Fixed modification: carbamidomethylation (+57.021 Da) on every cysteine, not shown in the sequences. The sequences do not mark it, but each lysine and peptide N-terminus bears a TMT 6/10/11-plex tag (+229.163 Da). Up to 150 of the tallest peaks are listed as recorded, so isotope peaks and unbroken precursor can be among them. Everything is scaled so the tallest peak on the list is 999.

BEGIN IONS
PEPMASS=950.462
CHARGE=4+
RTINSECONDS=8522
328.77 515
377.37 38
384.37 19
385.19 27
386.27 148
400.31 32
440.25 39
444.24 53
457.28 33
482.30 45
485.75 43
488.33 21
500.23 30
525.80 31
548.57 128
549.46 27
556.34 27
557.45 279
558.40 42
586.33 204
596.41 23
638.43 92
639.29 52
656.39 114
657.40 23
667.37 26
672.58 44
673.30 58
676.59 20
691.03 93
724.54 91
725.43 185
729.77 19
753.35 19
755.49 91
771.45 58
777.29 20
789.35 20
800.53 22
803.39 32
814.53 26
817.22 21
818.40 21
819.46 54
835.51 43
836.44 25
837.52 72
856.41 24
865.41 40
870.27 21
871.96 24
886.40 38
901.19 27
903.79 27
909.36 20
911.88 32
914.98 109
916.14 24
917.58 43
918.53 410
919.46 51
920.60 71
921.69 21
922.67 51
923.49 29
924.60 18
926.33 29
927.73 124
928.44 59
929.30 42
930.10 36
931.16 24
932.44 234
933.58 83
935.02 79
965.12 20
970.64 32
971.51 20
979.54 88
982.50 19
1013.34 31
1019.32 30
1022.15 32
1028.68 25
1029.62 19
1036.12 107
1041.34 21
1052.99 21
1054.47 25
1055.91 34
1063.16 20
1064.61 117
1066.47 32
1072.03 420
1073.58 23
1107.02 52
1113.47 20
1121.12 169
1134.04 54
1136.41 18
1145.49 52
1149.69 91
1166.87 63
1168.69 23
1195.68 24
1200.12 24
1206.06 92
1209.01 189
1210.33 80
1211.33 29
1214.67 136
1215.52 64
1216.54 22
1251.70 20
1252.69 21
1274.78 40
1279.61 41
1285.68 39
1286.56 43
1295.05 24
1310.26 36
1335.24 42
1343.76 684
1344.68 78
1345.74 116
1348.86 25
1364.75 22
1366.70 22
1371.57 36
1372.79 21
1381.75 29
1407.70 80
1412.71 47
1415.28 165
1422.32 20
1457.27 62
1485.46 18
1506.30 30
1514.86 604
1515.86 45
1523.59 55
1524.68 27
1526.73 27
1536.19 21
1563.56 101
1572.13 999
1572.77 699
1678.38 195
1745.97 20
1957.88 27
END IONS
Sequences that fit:
* AVGEPMRPLAEECCQLGLGLCDQVDDPDLRR (0.99)
Mods: only the fixed ones
Calculated mass: 3797.8160 Da
Share of listed intensity explained: 52%
Bonds covered: 23 of 30
Residues the ladder does not order: A1-V2, P5-M6, C13-Q15, C21-D22, P27-D28, L29-R30
Peak assignments: 1572.13: b26^2 | 1343.76: b22^2 | 1514.86: b25^2 | 328.77: y5^2 | 1072.03: y27^3 | 557.45: y9^2 | 586.33: b4 | 1678.38: b28^2 | 1209.01: b30^3 | 1121.12: b18^2 | 1415.28: y24^2 | 386.27: y6^2 | 1064.61: b17^2 | 656.39: y5 | 1036.12: b16^2 | 1563.56: b26-18^2 or b26-17^2 | 691.03: b11^2 | 1206.06: b20^2 | 638.43: y5-18 | 1149.69: b19^2 | 755.49: b12^2 | 979.54: b15^2 | 1407.70: b23^2 | 1457.27: b24^2 | 771.45: y6 | 444.24: y3 | 1145.49: y19^2 | 886.40: y7 | 1310.26: y22^2 | 457.28: b3 | 400.31: b2 | 1957.88: b15 | 814.53: b6 | 657.40: y5 iso1 | 1366.70: y23^2 | 1113.47: y9 | 1251.70: b10

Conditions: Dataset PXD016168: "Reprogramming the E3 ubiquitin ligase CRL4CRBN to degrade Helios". This one is from Homo sapiens. The sample: run type: fraction series; strain: Jurkat; material: cells; health: T-cell acute lymphoblastic leukemia cell line; time: 4 hours; tmt channels: vehicle (DMSO) x3, ALV1 1 µM, ALV2 1 µM; fraction: 7. Proteolysis: trypsin. Note that the data were acquired on Orbitrap Fusion Lumos with CID fragmentation. MS2 resolution: low (0.5 m/z tolerance).